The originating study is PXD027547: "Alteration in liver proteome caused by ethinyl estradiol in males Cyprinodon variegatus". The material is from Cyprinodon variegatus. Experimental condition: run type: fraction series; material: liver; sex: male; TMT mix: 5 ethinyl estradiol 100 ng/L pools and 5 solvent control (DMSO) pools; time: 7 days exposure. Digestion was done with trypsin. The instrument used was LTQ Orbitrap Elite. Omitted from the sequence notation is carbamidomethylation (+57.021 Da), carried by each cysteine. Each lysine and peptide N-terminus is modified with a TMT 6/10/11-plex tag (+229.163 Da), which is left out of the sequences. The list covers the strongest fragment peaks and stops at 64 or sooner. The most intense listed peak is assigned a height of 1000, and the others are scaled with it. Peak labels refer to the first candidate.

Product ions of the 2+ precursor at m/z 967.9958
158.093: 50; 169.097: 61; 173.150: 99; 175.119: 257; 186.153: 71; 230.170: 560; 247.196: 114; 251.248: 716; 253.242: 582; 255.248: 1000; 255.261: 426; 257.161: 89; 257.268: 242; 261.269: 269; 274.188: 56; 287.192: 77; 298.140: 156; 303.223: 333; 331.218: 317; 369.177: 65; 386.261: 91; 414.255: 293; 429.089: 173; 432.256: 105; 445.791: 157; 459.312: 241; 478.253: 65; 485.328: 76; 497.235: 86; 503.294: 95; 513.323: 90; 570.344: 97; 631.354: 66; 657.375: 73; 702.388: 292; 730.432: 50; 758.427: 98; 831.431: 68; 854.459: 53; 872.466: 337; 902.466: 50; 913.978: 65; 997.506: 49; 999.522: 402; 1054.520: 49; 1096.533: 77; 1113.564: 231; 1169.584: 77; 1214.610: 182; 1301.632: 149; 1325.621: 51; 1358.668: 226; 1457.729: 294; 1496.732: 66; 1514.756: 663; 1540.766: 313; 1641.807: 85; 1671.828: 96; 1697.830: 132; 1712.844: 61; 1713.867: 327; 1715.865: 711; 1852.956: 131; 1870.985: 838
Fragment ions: 175.12: y1; 274.19: y2; 432.26: y4; 503.29: y5; 631.35: y6; 702.39: y7; 831.43: y8; 902.47: y9; 999.52: y10; 1113.56: y11; 1214.61: y12; 1301.63: y13; 1358.67: y14; 1457.73: y15; 331.22: b1; 478.25: b2; 158.09: y1-NH3; 257.16: y2-NH3; 1096.53: y11-NH3; 1540.77: y16-CH4SO; 414.26: b2-CH4SO; 513.32: b3-CH4SO; 570.34: b4-CH4SO; 657.38: b5-CH4SO; 758.43: b6-CH4SO; 872.47: b7-CH4SO; 303.22: a1; 298.14: internal PAE; 369.18: internal PAEA; 497.24: internal PAEAQ; 230.17: cleaved tag
Proposed peptide: TM(+15.99)VGSTNPAEAQAGTVR
Estimated confidence: 99%
Elemental formula: C76[13C]4H136N23[15N]O29S | Calculated mass: 1933.9730 Da | Precursor mass error: +2.1 ppm | Cleavages seen: 15 of 16 | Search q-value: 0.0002 | Neutral mass: 1933.977 Da